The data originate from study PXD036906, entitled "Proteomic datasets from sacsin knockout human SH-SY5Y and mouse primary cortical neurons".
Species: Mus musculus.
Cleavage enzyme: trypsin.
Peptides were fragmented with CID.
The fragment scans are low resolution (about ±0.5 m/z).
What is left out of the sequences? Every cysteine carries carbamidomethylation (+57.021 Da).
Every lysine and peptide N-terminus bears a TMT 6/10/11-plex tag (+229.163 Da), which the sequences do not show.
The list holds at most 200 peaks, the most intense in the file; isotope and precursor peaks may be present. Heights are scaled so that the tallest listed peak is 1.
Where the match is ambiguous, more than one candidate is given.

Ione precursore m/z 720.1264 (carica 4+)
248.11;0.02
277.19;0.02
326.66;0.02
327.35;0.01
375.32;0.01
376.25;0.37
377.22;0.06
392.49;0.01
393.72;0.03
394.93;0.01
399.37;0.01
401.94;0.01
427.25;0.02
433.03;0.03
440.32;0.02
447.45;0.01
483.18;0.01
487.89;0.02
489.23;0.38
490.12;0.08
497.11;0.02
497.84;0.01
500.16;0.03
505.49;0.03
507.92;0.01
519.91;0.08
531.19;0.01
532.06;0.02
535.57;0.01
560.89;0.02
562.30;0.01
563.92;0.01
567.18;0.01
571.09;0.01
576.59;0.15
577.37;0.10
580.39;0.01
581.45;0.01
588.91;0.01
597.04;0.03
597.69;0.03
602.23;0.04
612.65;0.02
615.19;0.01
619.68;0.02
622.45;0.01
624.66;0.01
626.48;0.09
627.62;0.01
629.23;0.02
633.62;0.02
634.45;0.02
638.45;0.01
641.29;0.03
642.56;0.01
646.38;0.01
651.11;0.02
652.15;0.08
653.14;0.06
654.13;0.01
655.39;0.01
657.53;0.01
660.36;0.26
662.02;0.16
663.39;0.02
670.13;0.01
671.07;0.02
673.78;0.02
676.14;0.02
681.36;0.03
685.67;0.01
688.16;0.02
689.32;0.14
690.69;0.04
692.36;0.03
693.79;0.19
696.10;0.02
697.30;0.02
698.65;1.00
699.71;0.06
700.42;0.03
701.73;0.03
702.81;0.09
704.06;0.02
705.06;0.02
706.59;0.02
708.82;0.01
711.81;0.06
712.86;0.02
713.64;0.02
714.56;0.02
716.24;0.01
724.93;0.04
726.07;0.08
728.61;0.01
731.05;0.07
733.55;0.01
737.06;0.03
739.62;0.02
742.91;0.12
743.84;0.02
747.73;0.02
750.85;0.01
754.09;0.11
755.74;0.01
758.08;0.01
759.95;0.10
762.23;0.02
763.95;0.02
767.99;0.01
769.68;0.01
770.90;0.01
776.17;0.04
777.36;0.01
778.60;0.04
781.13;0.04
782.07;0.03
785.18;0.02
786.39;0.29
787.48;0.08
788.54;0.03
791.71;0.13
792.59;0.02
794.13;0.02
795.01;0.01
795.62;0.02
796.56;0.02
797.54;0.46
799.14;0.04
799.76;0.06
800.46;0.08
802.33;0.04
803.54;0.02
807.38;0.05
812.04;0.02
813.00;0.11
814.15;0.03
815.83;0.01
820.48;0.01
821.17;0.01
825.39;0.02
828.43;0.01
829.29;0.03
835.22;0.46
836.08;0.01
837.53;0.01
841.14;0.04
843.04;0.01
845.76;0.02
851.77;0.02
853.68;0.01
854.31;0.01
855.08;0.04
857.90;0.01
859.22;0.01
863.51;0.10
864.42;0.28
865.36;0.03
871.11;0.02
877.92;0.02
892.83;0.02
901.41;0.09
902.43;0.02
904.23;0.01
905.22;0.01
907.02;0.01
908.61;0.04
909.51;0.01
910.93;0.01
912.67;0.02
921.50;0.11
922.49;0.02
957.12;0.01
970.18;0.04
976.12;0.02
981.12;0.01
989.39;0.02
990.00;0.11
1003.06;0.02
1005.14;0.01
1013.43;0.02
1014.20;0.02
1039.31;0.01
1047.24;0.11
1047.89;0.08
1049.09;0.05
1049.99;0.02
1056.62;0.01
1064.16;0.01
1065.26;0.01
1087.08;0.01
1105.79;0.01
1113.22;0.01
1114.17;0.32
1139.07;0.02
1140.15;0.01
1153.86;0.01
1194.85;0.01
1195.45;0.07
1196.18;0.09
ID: HADVLNLCVAQFEPDSAEYIK
P(correct): 0.99
Alternatives: nothing close
Mods: only the fixed ones
Mass error: -0.7 ppm
Matched intensity: 20%
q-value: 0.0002
From protein: Small ribosomal subunit protein mS22 (Mrps22, Q9CXW2)
Location: 223-243
Organism: Mus musculus
Ion assignments: y1 376.25, y1 M+1 377.22, y2 489.23, y2 M+1 490.12, y8++ or b8++ 576.59, b9++ 626.48, b10++ 662.02, b11++ 726.07, y11++ 778.60, y13++ 863.51, b13++ 864.42, b14++ 912.67, y6-H2O 921.50, b15++ 970.18